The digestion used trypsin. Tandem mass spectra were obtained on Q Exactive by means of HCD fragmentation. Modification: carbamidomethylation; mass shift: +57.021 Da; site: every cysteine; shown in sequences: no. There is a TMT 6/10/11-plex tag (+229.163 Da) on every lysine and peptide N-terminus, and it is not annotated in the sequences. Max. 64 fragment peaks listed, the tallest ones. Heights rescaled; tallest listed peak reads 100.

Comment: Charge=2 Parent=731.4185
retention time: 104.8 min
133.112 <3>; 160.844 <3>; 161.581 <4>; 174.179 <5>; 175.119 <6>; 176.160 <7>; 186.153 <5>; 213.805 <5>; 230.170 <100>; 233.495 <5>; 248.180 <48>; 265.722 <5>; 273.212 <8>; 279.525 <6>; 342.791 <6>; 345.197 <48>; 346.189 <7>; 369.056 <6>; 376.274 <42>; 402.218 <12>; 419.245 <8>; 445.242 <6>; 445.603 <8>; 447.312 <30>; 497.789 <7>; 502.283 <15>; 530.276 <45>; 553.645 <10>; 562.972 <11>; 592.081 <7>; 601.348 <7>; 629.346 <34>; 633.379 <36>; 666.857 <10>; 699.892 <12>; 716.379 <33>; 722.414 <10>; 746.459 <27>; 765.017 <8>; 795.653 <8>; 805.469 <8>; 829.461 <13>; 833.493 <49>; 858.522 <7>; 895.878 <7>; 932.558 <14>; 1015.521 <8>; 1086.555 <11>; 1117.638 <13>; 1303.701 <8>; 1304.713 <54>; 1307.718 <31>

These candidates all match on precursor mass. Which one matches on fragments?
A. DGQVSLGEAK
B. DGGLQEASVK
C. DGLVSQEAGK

The peptide is DGQVSLGEAK (A). b and y ions matched: 15 for A, 5 for B and 7 for C.

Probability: 0.99
Assignments: 230.170: cleaved tag, 345.197: b1, 376.274: y1, 402.218: b2, 447.312: y2, 502.283: a3, 530.276: b3, 601.348: a4, 629.346: b4, 633.379: y4, 716.379: b5, 722.414: precursor-H2O^2, 746.459: y5, 829.461: b6, 833.493: y6, 932.558: y7, 1015.521: b8, 1086.555: b9, 1117.638: y9